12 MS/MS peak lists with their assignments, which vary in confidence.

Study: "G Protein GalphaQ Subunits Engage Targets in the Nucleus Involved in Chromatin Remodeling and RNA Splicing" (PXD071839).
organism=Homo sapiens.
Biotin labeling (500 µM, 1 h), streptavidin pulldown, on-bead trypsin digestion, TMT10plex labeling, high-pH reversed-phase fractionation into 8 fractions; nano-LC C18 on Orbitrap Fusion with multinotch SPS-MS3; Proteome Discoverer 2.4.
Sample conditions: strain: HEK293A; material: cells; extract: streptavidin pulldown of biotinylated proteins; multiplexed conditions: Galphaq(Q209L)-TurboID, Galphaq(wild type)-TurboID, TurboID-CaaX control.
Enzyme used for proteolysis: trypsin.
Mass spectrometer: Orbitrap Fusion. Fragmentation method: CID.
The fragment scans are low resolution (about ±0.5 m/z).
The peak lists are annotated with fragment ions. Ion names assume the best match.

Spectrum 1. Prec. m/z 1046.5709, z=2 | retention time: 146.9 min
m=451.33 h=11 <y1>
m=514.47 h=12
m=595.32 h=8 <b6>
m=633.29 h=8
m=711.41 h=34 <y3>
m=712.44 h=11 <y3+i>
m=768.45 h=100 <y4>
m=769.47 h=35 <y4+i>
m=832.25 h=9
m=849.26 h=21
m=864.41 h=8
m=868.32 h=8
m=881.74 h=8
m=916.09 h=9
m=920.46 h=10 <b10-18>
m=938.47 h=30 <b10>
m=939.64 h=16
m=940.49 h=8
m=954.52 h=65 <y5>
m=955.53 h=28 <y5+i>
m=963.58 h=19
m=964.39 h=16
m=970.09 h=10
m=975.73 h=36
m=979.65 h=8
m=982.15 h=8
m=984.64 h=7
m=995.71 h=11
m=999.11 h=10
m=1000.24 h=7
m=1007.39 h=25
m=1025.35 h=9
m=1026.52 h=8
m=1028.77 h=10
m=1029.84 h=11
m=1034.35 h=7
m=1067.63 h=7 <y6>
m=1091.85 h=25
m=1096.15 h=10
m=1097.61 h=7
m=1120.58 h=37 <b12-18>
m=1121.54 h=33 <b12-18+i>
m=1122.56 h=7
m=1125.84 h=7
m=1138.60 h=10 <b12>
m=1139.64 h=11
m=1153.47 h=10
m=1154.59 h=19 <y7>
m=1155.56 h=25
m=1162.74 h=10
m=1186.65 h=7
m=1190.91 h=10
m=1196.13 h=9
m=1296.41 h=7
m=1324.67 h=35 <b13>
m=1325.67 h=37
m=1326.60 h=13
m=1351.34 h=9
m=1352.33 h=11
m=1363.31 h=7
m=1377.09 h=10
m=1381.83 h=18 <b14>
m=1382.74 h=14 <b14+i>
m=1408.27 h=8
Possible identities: {"(ac)-ATPLAVNSAASLWGPYK(tmtpro)": "99%"}

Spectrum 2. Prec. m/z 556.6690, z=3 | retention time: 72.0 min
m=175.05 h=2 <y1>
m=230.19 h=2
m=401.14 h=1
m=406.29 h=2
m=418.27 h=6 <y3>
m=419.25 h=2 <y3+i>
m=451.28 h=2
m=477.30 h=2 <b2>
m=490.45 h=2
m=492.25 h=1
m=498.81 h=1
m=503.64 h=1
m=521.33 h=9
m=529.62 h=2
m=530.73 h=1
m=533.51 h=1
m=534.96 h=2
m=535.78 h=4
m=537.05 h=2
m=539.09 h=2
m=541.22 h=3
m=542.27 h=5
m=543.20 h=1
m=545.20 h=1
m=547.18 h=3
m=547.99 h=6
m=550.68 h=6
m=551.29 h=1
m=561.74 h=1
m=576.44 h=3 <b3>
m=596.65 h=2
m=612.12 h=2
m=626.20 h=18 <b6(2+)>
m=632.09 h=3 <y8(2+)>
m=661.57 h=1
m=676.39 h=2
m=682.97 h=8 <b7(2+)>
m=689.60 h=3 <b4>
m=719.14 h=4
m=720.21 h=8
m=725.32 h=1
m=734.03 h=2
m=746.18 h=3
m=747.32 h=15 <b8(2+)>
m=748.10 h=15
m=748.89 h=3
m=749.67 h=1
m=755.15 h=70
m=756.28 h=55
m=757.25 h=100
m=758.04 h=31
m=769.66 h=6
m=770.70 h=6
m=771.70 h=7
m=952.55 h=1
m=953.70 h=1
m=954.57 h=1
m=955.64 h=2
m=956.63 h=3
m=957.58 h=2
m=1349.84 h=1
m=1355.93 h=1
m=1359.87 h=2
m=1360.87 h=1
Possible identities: {"(tmtpro)-TAVIK(tmtpro)ENER": "90%"}

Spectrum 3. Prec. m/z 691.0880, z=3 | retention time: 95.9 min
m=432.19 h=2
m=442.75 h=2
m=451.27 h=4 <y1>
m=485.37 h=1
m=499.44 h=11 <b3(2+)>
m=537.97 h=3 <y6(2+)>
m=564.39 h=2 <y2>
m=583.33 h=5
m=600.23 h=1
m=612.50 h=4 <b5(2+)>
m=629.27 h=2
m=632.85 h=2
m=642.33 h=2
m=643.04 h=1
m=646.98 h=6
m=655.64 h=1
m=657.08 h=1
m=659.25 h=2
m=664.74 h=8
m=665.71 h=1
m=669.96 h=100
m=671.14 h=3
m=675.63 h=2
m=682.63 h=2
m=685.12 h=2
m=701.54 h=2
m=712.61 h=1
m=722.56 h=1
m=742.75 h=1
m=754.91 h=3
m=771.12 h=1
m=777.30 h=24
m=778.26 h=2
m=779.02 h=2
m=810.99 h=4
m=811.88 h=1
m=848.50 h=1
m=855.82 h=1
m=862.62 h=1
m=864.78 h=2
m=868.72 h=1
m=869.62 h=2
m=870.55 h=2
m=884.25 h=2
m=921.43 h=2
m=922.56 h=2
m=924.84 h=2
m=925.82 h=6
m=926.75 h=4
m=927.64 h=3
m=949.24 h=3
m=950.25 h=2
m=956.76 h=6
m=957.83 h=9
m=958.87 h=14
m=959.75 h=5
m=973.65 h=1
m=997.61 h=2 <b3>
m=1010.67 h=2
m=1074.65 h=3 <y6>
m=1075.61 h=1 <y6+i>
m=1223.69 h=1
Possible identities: {"(tmtpro)-FK(tmtpro)IPEM(ox)HLK(tmtpro)": "90%"}

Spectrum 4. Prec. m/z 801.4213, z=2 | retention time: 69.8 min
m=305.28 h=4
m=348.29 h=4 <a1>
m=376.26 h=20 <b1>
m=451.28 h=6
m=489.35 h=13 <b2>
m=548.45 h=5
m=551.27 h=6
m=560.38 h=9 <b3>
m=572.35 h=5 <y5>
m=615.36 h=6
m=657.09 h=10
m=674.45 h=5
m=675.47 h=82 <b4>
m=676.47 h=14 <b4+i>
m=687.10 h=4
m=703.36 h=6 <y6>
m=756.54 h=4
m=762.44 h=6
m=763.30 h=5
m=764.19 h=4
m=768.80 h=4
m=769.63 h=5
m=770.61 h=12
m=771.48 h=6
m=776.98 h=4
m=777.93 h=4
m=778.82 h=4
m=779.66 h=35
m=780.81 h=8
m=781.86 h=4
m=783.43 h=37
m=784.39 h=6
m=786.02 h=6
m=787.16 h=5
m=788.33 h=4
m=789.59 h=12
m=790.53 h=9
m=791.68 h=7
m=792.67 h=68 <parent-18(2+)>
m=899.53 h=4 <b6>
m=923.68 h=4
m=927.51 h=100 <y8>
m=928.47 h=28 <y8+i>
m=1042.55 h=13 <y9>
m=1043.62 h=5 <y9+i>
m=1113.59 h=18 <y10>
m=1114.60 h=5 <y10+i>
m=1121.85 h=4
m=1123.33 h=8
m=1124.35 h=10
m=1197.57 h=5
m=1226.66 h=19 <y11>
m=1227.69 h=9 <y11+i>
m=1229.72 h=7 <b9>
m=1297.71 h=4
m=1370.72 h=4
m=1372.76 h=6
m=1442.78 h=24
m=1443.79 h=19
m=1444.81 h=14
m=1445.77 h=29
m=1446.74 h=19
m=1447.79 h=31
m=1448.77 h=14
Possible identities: {"(tmtpro)-ALADHSMAQTPR": "99%"}

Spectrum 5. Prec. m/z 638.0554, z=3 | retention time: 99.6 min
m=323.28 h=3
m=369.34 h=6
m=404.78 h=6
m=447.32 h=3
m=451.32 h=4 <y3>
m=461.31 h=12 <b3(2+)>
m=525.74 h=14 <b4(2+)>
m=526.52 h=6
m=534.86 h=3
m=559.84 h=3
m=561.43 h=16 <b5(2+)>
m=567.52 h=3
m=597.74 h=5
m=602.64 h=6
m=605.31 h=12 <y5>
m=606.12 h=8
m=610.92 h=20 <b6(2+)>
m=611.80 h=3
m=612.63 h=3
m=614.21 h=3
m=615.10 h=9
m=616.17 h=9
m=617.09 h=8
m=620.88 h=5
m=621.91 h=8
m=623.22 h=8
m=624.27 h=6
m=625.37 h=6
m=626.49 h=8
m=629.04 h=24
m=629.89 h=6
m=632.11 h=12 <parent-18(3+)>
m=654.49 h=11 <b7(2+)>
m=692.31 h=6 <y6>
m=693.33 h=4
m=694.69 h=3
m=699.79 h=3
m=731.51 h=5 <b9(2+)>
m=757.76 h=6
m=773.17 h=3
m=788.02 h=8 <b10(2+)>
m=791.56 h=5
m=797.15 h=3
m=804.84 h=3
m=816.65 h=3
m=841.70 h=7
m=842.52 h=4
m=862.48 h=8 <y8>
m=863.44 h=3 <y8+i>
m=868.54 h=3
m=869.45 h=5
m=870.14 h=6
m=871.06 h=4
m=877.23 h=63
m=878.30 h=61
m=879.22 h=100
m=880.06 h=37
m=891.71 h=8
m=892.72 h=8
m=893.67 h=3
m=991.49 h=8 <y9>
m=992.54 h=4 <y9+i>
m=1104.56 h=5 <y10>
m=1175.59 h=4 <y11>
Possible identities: {"(tmtpro)-K(tmtpro)AIEAVSPGLYR": "99%"}

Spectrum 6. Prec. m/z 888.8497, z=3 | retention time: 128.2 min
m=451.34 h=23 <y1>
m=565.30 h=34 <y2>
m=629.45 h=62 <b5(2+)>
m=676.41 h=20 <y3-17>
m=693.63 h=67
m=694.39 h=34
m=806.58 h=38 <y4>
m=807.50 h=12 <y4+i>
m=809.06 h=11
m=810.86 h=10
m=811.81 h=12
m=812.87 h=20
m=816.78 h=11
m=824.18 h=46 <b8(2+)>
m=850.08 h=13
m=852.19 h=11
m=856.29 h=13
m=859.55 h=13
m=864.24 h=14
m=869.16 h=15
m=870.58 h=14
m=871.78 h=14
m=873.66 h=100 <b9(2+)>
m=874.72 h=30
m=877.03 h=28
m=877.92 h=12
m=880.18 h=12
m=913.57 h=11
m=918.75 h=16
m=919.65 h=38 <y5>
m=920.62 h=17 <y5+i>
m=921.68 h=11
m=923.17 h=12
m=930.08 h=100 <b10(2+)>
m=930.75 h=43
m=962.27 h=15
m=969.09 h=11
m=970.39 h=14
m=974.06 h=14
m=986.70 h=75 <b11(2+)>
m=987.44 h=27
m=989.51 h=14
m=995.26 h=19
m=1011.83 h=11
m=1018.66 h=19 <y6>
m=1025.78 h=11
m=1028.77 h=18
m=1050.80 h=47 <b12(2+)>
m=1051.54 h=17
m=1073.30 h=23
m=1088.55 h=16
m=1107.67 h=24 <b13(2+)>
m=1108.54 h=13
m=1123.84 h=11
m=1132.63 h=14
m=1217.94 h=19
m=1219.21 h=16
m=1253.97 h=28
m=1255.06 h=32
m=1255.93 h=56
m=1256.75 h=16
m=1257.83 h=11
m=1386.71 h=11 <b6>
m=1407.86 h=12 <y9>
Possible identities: {"(tmtpro)-LK(tmtpro)EYDEPYVLLQNK(tmtpro)": "99%"}

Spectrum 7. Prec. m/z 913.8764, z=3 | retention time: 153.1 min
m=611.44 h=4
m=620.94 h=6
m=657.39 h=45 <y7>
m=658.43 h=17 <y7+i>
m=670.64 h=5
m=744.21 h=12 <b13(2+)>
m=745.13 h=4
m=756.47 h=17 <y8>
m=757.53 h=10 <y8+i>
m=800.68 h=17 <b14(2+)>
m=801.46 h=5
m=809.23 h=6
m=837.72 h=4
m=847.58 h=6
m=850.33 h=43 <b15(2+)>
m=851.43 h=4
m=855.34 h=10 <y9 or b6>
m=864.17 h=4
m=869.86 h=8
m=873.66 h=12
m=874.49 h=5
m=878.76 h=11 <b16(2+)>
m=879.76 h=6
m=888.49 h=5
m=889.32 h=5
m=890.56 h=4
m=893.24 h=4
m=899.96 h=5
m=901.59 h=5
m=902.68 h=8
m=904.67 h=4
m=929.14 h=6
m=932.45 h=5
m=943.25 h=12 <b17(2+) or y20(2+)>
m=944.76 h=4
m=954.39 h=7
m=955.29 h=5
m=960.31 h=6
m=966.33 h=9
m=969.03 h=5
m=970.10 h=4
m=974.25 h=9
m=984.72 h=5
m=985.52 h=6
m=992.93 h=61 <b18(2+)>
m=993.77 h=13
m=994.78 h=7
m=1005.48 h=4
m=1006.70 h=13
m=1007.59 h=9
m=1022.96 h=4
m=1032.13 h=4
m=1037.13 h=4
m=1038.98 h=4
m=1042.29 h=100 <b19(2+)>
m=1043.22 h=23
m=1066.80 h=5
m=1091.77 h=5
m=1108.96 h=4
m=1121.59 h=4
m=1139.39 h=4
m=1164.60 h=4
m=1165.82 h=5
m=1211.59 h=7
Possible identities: {"(tmtpro)-AVPAVLGSAGLVFLVGEVVPAAVSGR": "60%"}

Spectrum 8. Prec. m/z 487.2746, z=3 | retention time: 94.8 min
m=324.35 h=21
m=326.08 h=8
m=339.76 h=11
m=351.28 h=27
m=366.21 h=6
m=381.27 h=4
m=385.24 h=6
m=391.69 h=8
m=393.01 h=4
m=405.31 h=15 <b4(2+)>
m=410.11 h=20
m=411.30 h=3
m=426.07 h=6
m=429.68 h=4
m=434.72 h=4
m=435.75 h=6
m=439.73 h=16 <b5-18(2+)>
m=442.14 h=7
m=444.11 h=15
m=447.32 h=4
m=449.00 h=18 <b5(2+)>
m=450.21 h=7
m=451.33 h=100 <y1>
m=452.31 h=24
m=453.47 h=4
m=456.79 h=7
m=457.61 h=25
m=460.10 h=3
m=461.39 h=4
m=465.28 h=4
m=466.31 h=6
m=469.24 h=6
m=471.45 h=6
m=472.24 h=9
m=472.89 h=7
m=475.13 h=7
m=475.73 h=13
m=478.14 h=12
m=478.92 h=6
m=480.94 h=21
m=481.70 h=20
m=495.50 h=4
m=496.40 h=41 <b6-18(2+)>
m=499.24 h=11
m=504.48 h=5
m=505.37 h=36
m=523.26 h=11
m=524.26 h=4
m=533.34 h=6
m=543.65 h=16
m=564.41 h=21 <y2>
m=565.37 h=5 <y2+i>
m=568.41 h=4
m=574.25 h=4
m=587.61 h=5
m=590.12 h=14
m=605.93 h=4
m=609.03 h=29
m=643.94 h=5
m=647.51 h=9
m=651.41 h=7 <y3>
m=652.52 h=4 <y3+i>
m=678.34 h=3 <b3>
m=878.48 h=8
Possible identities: {"(tmtpro)-M(ox)PEMSIK(tmtpro)": "98%"}

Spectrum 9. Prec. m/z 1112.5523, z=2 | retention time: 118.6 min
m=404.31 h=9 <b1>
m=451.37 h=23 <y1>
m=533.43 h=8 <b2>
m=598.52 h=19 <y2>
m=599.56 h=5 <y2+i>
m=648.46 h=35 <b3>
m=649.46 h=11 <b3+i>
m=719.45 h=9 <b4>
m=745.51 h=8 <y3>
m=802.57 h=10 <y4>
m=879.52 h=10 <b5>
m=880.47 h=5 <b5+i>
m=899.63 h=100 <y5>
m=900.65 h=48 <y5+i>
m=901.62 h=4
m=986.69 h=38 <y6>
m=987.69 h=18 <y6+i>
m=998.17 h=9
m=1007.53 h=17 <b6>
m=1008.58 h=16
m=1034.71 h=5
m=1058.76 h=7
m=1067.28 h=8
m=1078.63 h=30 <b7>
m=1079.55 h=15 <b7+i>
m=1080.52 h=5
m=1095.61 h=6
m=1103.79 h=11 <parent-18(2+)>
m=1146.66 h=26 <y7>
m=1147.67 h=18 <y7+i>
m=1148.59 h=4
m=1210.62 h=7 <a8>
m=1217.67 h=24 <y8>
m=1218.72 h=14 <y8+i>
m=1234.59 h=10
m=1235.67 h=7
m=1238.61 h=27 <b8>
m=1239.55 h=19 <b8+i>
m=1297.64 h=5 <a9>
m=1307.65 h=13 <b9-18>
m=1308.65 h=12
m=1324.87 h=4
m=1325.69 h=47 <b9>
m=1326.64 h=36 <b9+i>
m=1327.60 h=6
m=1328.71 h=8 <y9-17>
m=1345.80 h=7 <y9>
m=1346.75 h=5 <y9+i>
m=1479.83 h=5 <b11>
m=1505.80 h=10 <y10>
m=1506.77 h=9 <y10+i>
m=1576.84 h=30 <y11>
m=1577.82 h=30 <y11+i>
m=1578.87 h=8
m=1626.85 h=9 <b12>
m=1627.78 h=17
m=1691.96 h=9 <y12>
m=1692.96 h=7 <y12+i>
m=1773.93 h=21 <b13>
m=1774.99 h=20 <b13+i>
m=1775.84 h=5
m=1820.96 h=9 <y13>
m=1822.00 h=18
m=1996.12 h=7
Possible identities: {"(tmtpro)-VEDAC(cam)QAC(cam)SPGFFK(tmtpro)": "99%"}

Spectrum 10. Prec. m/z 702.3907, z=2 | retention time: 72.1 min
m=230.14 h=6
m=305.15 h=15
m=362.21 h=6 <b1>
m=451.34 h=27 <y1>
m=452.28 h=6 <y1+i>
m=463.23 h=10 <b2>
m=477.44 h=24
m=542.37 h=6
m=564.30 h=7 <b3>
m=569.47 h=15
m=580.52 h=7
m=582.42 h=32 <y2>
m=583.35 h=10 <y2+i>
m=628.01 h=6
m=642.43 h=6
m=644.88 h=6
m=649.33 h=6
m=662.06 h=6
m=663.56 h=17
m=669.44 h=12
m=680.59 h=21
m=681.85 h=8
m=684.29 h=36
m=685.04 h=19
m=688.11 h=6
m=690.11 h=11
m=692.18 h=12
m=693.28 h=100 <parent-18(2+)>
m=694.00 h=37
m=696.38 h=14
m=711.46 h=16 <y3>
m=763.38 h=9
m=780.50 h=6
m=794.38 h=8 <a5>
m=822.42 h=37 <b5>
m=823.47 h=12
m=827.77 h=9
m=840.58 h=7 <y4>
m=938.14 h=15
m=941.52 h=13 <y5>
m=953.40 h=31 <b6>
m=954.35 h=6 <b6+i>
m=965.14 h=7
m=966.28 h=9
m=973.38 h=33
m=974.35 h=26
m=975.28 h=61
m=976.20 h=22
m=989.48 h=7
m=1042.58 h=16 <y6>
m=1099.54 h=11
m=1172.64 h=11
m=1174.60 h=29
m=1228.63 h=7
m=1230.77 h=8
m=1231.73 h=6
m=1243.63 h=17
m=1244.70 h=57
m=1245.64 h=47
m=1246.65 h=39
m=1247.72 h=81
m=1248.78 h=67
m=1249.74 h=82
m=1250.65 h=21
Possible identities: {"(tmtpro)-GTTEEMK(tmtpro)": "98%"}

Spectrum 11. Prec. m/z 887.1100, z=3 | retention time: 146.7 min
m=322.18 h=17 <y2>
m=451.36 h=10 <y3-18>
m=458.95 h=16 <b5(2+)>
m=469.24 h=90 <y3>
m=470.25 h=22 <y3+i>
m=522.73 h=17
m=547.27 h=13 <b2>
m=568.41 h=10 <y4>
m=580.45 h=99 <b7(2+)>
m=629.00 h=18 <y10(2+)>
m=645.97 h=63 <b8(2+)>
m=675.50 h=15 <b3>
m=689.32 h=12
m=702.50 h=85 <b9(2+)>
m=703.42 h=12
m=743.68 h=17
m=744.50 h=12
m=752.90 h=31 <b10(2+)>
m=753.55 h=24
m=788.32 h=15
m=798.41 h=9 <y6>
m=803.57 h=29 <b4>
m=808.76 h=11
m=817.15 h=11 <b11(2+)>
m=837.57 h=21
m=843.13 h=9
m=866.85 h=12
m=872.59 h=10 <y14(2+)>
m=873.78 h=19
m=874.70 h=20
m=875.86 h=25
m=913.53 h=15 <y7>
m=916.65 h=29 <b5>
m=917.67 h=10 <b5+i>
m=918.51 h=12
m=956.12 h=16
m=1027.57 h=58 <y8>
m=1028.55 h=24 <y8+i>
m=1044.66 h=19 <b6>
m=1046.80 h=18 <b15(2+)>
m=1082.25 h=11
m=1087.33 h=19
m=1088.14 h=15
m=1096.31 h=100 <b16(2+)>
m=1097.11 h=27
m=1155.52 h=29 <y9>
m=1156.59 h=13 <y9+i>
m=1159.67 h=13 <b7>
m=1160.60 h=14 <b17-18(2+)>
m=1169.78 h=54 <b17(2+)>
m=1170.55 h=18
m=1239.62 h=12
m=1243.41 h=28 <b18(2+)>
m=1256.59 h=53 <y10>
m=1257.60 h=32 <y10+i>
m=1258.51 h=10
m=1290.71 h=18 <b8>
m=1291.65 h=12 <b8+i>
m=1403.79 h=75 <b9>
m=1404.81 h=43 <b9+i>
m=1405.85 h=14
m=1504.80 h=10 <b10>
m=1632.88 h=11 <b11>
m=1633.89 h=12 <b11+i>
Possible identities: {"(tmtpro)-EIQQLQDMITQNDDDVFFR": "99%"}

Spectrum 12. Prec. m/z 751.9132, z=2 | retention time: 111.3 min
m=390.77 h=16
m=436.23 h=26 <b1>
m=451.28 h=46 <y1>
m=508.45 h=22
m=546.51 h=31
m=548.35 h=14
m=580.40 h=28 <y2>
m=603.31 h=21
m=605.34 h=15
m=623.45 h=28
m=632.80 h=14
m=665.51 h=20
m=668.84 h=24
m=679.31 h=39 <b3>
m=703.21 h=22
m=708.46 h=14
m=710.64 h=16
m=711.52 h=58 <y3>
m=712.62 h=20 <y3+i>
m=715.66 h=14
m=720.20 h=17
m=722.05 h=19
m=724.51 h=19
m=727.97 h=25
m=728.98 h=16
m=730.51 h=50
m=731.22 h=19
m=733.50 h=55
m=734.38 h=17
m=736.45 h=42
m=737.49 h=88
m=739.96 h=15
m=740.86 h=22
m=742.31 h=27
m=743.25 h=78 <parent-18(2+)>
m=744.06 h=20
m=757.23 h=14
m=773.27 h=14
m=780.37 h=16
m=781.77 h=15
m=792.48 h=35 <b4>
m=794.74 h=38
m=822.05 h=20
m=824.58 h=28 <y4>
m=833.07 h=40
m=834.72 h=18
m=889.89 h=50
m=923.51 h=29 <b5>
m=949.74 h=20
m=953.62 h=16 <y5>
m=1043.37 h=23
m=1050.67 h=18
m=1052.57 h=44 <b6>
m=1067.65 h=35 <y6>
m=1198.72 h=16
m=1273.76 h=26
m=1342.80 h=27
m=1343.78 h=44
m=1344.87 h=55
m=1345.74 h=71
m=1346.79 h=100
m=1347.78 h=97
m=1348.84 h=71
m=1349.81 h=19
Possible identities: {"(tmtpro)-MNELMEK(tmtpro)": "99%"}